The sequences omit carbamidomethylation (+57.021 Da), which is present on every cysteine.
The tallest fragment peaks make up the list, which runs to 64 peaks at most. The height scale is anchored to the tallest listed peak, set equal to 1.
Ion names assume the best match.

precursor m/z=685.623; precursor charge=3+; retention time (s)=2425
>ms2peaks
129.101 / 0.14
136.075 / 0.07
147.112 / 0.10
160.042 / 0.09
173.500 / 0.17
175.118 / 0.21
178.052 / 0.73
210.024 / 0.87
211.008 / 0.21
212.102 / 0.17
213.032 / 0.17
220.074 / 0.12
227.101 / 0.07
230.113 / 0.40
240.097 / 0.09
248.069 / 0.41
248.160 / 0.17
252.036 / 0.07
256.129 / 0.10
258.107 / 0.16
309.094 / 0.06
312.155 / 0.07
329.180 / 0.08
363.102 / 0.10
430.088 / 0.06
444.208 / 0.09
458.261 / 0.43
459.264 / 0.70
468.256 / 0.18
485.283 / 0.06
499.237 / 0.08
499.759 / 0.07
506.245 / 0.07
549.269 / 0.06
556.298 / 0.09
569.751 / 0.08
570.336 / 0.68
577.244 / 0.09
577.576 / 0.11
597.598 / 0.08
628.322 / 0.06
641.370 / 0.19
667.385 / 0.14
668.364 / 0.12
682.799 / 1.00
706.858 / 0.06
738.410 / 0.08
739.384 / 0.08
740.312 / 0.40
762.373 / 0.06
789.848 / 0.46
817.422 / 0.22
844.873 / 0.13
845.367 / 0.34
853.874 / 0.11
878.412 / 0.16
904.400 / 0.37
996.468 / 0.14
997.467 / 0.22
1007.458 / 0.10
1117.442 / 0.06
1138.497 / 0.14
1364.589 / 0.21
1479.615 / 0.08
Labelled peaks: {"147.112": "y1", "248.160": "y2", "506.245": "y4", "878.412": "y7", "1007.458": "y8", "1138.497": "y9", "569.751": "y9²⁺", "1364.589": "y11", "682.799": "y11²⁺", "1479.615": "y12", "740.312": "y12²⁺", "789.848": "y13²⁺", "853.874": "y14²⁺", "904.400": "y15²⁺", "248.069": "b2", "129.101": "y1-H2O", "844.873": "y14-H2O²⁺", "845.367": "y14-NH3²⁺", "220.074": "a2", "312.155": "internal VDP", "329.180": "internal TQV", "444.208": "internal TQVD"}
Sequence: SCTQVDPEMEEKDEETK
Conf.: very high, 99%
Mods: only the fixed ones
Intensity explained: 38%
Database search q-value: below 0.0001
Protein match: Fibronectin type-III domain-containing protein 3A (Fndc3a, Q8BX90)
Residues: 244-260
Order not fixed by the main ion series: S1-C2, P7-E8, E11-D13

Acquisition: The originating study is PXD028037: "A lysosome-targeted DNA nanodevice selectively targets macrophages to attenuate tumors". Derived from Mus musculus. Protease used: trypsin. Instrument: Orbitrap Fusion Lumos (fragmentation by HCD).